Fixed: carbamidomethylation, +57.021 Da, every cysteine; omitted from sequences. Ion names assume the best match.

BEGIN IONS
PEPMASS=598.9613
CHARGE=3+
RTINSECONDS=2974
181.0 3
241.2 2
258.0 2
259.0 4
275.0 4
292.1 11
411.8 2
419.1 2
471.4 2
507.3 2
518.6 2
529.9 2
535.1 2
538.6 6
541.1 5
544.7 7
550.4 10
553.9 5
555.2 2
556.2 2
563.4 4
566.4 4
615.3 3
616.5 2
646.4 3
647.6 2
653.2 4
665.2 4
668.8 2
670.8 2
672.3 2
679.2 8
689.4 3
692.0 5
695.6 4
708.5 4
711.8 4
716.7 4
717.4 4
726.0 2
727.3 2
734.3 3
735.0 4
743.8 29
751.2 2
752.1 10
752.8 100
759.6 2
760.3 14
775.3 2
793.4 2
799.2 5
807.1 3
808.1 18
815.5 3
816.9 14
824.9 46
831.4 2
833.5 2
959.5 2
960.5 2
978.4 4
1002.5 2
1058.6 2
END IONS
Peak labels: y5+ (665.2), y6+ +K (793.4), y8+ +NA (978.4), y9++ +K (553.9), y12++ +QVV (716.7), y13++ +A (752.8), y14++ +Q (816.9), b2+ +YQ (292.1), b6+ (689.4), b9+ +KNA (1002.5), b11++ +KV (615.3), b12++ +C (695.6), b13++ +E (760.3), b14++ +E (824.9), b14+++ (550.4), y2-H2O+ (259.0), y6-H2O+ (775.3), b2-NH3+ (275.0), b6-NH3+ (672.3), y13-NH3++ or y13-H2O++ (743.8)
Rank 1: YQAQVVKNAKVCEEE
Est. probability: 0.99
Error: +0.2 ppm; Bond coverage: 11 of 14; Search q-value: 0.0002; Protein match: Probable serine hydroxymethyltransferase, cytosolic (SPAC24C9.12c, O13972); Protein positions: 312-326; Observed mass: 1793.862 Da

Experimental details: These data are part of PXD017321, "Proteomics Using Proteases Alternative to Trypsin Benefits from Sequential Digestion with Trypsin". Organism: Schizosaccharomyces pombe OY26. Experimental condition: strain: oy26; material: whole cell lysate; extract: in-gel digest with GluC. Proteins were digested with Glu-C. Fragmentation by CID; spectra measured on LTQ Orbitrap Elite. Fragment masses are of low resolution, good to about 0.5 m/z.